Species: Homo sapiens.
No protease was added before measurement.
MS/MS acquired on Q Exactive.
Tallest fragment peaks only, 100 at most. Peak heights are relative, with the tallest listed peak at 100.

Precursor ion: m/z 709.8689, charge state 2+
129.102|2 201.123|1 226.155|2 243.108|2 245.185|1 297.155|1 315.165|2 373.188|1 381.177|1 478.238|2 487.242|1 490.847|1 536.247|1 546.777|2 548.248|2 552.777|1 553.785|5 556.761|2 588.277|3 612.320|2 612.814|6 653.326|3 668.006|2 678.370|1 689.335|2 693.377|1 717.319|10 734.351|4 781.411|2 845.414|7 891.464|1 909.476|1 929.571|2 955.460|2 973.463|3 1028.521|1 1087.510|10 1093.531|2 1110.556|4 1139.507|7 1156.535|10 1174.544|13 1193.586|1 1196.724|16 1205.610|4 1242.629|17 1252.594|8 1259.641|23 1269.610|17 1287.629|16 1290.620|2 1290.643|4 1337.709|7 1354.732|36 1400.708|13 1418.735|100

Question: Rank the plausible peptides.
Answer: KPM[Oxidation]TNEKQNSIL
Est. probability: 99%

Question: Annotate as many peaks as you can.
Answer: 226.155 b2 | 245.185 y2 | 297.155 internal NSI-H2O | 315.165 internal NSI | 373.188 b3 | 478.238 b8-H2O^2+ | 487.242 b8^2+ | 588.277 b5 | 653.326 b6-CH4SO | 717.319 b6 | 781.411 b7-CH4SO | 845.414 b7 | 909.476 b8-CH4SO | 955.460 b8-H2O | 973.463 b8 | 1028.521 y9-H2O | 1087.510 b9 | 1156.535 b10-H2O | 1174.544 b10 | 1193.586 y10 | 1259.641 a11 | 1269.610 b11-H2O | 1287.629 b11 | 1290.643 y11

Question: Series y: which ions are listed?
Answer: y2, y10 and y11.

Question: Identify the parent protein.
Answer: Sterile alpha motif domain-containing protein 9-like (SAMD9L, Q8IVG5), residues 1374 to 1385.

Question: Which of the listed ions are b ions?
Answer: b2, b3, b5, b6, b7, b8, b9, b10 and b11.

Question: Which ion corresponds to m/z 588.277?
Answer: For m/z 588.277, the assignment is b5: the first 5 residues (KPMTN), charge 1+.